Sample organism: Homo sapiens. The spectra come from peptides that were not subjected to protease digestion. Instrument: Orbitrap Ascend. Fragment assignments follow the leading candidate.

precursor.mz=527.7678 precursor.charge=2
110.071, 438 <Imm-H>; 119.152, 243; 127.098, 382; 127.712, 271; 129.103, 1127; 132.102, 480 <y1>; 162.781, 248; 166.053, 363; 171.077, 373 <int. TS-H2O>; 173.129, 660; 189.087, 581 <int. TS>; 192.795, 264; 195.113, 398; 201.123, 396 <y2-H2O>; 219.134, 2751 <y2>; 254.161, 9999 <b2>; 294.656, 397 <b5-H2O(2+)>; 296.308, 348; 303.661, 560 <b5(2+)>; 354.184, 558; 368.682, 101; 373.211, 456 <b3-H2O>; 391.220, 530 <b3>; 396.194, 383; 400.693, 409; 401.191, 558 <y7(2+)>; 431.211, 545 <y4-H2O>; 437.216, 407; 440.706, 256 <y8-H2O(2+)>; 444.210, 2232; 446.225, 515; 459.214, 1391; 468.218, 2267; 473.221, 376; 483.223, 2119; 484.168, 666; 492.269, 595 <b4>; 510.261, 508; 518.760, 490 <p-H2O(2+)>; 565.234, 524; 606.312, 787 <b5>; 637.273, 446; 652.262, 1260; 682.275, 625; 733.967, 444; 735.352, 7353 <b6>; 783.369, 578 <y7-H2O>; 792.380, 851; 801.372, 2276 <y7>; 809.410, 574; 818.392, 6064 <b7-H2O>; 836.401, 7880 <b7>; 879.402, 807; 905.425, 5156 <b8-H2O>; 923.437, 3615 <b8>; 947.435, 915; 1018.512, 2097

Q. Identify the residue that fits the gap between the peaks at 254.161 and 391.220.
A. It works out to 137.059, which fits histidine (H) (residue mass 137.059).

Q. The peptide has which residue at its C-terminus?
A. Residue: leucine or isoleucine (L/I).

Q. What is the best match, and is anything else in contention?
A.
1. RPHTNETSL, almost certain, 99%

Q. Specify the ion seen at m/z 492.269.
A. m/z 492.269 is identified as b4, representing the first 4 residues (RPHT), charge 1+.

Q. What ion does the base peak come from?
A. m/z 254.161 corresponds to b2, i.e. the first 2 residues (RP), charge 1+.